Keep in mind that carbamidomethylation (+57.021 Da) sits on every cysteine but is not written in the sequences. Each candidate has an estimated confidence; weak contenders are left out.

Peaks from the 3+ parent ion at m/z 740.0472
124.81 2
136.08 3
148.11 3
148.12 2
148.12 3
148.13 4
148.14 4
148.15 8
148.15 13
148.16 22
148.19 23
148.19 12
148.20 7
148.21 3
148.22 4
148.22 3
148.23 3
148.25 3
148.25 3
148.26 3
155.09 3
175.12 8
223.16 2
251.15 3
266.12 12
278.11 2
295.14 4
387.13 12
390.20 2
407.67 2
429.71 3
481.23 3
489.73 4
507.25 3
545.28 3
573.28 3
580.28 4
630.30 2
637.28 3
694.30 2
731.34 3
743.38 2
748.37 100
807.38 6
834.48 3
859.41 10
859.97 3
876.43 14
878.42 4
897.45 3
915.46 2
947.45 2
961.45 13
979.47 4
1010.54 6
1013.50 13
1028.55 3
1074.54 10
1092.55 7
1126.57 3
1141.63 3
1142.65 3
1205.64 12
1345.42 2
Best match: [Gln->pyro-Glu]-QGAM[Oxidation]LHGLATLLHQPAYNQR, 99%
Modified residues: cyclisation to pyroglutamate on the N-terminus and oxidation on M4; Theoretical neutral mass: 2217.1113 Da; Error: +3.8 ppm; Matched intensity: 63%; Cleavages seen: 13 of 19
Peak assignments: 136.08 [immonium Y], 175.12 [y1], 223.16 [int(LH-CO)], 251.15 [int(LH)], 266.12 [int(HQ)], 278.11 [int(YN)], 387.13 [b4], 481.23 [b10-H2O++], 507.25 [y8++], 573.28 [b6-CH4SO], 580.28 [y4], 630.30 [b7-CH4SO], 637.28 [b6], 694.30 [b7], 731.34 [y6-NH3], 743.38 [b8-CH4SO], 748.37 [y6], 807.38 [b8], 859.41 [y7-NH3], 859.97 [y15++], 876.43 [y7], 878.42 [b9], 915.46 [b10-CH4SO], 961.45 [b10-H2O], 979.47 [b10], 1013.50 [y8], 1028.55 [b11-CH4SO], 1074.54 [b11-H2O], 1092.55 [b11], 1126.57 [y9], 1141.63 [b12-CH4SO], 1205.64 [b12]

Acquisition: Proteolysis was carried out with trypsin. Measured on Orbitrap Fusion.